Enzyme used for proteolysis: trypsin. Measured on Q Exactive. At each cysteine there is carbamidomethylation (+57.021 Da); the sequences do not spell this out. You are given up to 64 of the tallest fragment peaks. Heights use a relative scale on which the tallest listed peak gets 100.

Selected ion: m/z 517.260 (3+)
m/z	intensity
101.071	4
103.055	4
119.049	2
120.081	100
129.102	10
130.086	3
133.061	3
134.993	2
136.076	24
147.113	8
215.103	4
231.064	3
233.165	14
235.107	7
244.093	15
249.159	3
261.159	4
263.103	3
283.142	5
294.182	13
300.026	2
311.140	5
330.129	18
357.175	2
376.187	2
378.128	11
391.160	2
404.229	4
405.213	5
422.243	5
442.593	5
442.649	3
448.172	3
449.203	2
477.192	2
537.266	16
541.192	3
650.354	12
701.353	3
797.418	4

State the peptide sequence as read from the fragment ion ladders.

The precursor, m/z 517.260 with charge state 3+, has neutral mass 1548.758 Da.

y-ion series, C-terminus onward, starting at 19.018 (water plus a proton):
y1 147.113: +128.095 = K
y2 294.182: +147.069 = F
y3 422.243: +128.061 = Q
y4 537.266: +115.023 = D
y5 650.354: +113.088 = L/I
y6 797.418: +147.064 = F
What is left from the last y ion to MH+: 752.35 = an open gap

b-ion ladder, read starting at the N-terminus, from a single proton (1.007):
b2 215.103: +214.096 = a gap that could be D + V
b3 330.129: +115.026 = D
b4 477.192: +147.063 = F

Between the cleavages of b 477.192 and y 797.418, by the precursor mass: 276.16 = a gap that could be L/I + Y

Together the steps give [214.096]DF[276.16]FLDQFK, with each open stretch written as its mass. Any L could be I.

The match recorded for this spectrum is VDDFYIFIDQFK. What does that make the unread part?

214.096 Da is VD, whose residues add up to 214.095.
276.16 Da is YI, whose residues add up to 276.147.
Its calculated mass is 1548.750 Da, and the precursor gives 1548.758.

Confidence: confident
Annotation:
120.081	immonium F
136.076	immonium Y
330.129	b3
537.266	y4
244.093	DQ internal
233.165	IF-CO internal
294.182	y2
650.354	y5
378.128	DDF internal
129.102	y1-H2O
147.113	y1
235.107	DF-CO internal
405.213	y3-NH3
311.140	FY internal
283.142	FY-CO internal
422.243	y3
261.159	IF internal
797.418	y6
215.103	b2
101.071	immonium Q
404.229	y3-H2O
263.103	DF internal
130.086	y1-NH3
541.192	DDFY internal
231.064	DD internal
376.187	FID internal
357.175	IDQ internal
391.160	DQF internal
449.203	a4
477.192	b4